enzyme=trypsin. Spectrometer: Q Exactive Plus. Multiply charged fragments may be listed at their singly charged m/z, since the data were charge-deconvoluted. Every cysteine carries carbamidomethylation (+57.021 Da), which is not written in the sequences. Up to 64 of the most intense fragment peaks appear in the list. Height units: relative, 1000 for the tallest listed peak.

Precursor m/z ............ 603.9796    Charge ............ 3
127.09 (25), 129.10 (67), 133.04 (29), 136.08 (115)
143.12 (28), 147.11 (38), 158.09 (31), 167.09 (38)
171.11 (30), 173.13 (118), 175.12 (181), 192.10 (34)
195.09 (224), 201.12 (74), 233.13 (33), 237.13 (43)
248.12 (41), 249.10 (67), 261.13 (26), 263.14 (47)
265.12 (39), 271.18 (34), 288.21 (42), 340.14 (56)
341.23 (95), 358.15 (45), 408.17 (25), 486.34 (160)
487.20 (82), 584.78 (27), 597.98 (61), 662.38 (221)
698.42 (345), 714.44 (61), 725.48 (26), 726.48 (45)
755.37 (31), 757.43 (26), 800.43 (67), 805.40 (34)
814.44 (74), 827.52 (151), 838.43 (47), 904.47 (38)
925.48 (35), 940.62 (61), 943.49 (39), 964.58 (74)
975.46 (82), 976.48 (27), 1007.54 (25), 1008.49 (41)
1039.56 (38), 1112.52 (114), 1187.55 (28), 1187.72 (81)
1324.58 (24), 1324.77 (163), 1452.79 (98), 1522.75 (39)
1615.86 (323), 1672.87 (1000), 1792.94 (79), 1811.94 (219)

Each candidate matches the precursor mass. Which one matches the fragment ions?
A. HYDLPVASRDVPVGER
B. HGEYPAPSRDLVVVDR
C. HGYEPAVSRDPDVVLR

Option C.

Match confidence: firm, 99%
Assigned peaks:
  136.08 imm(Y)
  143.12 internal AV-CO
  158.09 y1-NH3+
  167.09 a2+
  171.11 internal AV
  175.12 y1+
  195.09 b2+
  271.18 y2-NH3+
  288.21 y2+
  340.14 b3-H2O+
  358.15 b3+
  486.34 y4+
  487.20 b4+
  597.98 precursor-H2O+++
  662.38 y12++
  698.42 y6+
  1039.56 y9-NH3+
  1112.52 b10+
  1452.79 y13+
  1522.75 b14+
  1615.86 y14+
  1672.87 y15+